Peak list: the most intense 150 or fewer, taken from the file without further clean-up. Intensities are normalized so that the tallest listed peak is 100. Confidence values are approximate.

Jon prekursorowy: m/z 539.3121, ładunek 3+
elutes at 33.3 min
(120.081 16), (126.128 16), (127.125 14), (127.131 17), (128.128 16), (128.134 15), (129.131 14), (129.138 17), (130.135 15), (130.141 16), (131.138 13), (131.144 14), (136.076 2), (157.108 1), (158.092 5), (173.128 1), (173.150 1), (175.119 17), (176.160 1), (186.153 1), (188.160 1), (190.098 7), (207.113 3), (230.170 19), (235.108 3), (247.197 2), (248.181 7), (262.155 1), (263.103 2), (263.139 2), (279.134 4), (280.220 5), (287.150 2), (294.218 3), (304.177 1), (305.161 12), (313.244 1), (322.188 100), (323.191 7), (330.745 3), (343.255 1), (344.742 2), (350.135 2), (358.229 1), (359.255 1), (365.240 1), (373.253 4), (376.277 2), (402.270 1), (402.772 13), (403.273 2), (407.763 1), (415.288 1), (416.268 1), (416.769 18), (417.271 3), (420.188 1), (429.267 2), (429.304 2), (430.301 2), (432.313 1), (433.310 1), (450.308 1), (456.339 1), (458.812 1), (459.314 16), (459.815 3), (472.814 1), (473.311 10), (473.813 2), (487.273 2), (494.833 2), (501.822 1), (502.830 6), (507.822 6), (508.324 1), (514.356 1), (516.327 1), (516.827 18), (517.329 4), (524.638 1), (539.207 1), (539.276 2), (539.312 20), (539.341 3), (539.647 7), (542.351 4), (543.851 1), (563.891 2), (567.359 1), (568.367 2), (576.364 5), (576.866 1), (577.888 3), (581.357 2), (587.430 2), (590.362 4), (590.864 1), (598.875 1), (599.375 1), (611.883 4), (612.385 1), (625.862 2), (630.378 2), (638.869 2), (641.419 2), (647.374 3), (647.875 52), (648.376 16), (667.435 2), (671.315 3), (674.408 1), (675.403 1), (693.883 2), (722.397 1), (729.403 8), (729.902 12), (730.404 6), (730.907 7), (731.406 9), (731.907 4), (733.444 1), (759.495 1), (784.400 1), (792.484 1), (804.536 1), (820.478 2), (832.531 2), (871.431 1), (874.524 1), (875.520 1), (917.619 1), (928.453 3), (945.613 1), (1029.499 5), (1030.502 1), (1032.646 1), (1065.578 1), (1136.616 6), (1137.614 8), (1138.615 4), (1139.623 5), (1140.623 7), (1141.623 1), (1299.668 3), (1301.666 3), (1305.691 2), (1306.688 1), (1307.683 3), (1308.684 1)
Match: [TMT6plex]-K[TMT6plex]TGSISFDFR
Certainty: 99%
Competing matches: n/a
Molecular formula: C68[13C]8H120N16[15N]2O20 | Monoisotopic mass: 1614.9135 Da | Error: +0.6 ppm | Intensity explained: 68%
Matched peaks: imm. F 120.08 | reporter 126.13 | reporter 127.13 | reporter 127.13 | reporter 128.13 | reporter 128.13 | reporter 129.13 | reporter 129.14 | reporter 130.14 | reporter 130.14 | reporter 131.14 | reporter 131.14 | y1-H2O 157.11 | y1-NH3 158.09 | y1 175.12 | int(SF-CO) 207.11 | whole tag 230.17 | int(SF) 235.11 | int(FD) 263.10 | b1++ 294.22 | y2-H2O 304.18 | y2-NH3 305.16 | y2 322.19 | y2 M+1 323.19 | b2++ 344.74 | int(SFD) 350.14 | b3++ 373.25 | b4-H2O++ 407.76 | b4++ 416.77 | b4++ M+1 417.27 | y3-NH3 420.19 | b5++ 473.31 | b5++ M+1 473.81 | b6-H2O++ 507.82 | b6-H2O++ M+1 508.32 | b6++ 516.83 | b6++ M+1 517.33 | precursor+++ 539.31 | precursor+++ M+1 539.65 | b7-H2O++ 581.36 | b1 587.43 | b7++ 590.36 | b7++ M+1 590.86 | b8-H2O++ 638.87 | b8++ 647.88 | b8++ M+1 648.38 | y5 671.32 | y6 784.40 | a4 804.54 | b4 832.53 | y7 871.43 | a5 917.62 | y8 928.45 | b5 945.61 | y9 1029.50 | y9 M+1 1030.50 | b6 1032.65

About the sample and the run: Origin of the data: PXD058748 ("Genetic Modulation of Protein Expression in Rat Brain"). This one is from Rattus norvegicus. Sample conditions: material: whole brain. The protein sample was treated with trypsin for digestion. Note that the data were acquired on Orbitrap Fusion with HCD fragmentation.